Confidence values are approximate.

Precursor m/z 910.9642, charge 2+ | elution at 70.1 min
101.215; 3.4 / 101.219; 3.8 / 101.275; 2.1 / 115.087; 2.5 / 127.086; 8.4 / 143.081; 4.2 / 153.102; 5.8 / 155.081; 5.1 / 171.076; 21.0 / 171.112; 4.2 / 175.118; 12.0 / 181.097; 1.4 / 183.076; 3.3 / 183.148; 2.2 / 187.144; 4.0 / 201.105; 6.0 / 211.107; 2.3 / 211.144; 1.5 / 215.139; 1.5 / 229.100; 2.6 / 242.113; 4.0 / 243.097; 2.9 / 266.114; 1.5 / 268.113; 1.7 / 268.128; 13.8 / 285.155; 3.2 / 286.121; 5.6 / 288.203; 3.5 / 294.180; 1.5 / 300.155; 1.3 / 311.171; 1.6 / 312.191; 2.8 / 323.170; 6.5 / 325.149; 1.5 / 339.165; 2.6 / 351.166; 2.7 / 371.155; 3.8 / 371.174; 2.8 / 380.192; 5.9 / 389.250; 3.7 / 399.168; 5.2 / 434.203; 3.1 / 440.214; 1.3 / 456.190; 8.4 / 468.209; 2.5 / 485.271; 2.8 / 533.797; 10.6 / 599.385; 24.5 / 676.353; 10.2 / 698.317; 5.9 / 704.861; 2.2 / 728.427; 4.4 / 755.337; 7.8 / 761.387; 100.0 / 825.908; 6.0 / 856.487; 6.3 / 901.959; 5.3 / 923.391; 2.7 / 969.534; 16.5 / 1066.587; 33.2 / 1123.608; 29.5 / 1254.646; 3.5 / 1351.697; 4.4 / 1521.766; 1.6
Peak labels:
175.118  y1 +R
288.203  y2 +L
389.250  y3 +T
599.385  y5 +PL
728.427  y6 +E
856.487  y8 +GA
969.534  y9 +P[Oxidation]
485.271  y9(2+)
1066.587  y10 +P
533.797  y10(2+)
1123.608  y11 +G
1254.646  y12 +M
1351.697  y13 +P
676.353  y13(2+)
704.861  y14(2+) +G
1521.766  y15 +P[Oxidation]
761.387  y15(2+)
825.908  y16(2+) +E
171.112  b2 +IG
300.155  b3 +E
698.317  b7
755.337  b8 +G
153.102  b2-H2O
901.959  precursor-H2O(2+)
127.086  int(GP-CO)
143.081  int(P[Oxidation]G-CO)
155.081  int(GP)
171.076  int(P[Oxidation]G)
183.148  int(PL-CO)
187.144  int(LT-CO)
201.105  int(PM-CO)
211.107  int(PP[Oxidation])
211.144  int(PL)
215.139  int(LT)
229.100  int(PM)
242.113  int(P[Oxidation]GA)
243.097  int(EP[Oxidation])
268.128  int(P[Oxidation]GP)
286.121  int(GPM)
294.180  int(PLT-H2O)
312.191  int(PLT)
325.149  int(GPP[Oxidation]G)
339.165  int(PP[Oxidation]GA)
371.155  int(P[Oxidation]GAE)
399.168  int(P[Oxidation]GPM)
456.190  int(P[Oxidation]GPMG)
468.209  int(PP[Oxidation]GAE)
Plausible peptides:
1) IGEP[Oxidation]GPMGPP[Oxidation]GAEPLTLR (confidence 90%)
Formula: C79H129N21O26S
Calculated mass: 1819.9138 Da
Share of listed intensity explained: 89%
Residues the ladder does not order: I1-G2, G11-A12, P14-L15

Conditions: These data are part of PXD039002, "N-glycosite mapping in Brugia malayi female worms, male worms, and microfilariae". The biological source of the sample is Brugia malayi. Conditions of this sample: material: whole worms; time: adult female; treatment: PNGase F deglycosylation in 18O water; extract: total tryptic peptides (no enrichment). Proteolysis: trypsin. MS instrument: Q Exactive | fragmentation: HCD.